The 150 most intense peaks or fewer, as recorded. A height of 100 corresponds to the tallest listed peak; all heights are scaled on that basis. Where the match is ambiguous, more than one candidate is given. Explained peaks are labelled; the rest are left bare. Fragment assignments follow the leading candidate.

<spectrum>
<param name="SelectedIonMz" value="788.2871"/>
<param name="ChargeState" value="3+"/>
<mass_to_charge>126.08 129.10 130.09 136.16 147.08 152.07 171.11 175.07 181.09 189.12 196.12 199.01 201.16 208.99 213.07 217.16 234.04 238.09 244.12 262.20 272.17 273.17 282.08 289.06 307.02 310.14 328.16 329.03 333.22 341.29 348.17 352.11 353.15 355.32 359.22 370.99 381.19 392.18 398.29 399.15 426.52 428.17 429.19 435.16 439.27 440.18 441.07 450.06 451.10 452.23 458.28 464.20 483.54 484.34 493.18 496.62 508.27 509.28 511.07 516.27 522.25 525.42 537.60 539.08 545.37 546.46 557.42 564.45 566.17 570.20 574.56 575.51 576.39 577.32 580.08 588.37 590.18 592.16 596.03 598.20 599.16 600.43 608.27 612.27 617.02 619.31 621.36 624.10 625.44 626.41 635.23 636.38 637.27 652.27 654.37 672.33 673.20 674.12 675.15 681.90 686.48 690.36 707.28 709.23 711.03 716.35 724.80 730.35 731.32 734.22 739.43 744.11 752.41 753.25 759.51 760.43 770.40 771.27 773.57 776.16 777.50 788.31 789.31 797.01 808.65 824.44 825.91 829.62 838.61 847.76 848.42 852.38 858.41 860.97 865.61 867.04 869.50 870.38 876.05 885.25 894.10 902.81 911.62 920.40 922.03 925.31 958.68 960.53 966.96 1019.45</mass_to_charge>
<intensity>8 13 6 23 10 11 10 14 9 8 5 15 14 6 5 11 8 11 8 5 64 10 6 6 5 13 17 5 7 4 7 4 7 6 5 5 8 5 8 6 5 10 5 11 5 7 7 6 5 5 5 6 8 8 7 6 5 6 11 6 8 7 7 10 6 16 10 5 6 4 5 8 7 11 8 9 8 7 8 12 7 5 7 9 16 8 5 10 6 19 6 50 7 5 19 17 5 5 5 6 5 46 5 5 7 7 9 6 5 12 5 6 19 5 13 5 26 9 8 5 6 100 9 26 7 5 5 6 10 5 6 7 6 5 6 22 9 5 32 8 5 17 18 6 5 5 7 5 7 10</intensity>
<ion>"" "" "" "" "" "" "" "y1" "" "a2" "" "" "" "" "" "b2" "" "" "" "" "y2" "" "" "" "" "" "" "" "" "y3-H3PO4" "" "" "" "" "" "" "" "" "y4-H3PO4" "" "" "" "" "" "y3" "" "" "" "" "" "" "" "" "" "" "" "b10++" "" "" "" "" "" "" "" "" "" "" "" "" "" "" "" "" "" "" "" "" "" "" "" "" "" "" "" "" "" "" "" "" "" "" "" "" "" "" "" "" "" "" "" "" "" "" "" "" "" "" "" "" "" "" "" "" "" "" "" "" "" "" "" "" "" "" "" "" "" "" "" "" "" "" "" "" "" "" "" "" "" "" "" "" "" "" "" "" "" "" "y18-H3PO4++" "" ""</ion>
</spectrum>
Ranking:
1) ESEAGTGSS(ph)EHEDGEREGS(ph)PR, very weak
2) ES(ph)EAGTGSSEHEDGEREGS(ph)PR, very weak
3) ESEAGTGS(ph)SEHEDGEREGS(ph)PR, very weak
4) ESEAGT(ph)GSSEHEDGEREGS(ph)PR, very weak
Too few site-determining ions to place the modification firmly.
Species: Mus musculus

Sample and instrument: The sample originates from Mus musculus. The measurements were made on Orbitrap Fusion Lumos. Fragment tolerance: 0.5 m/z.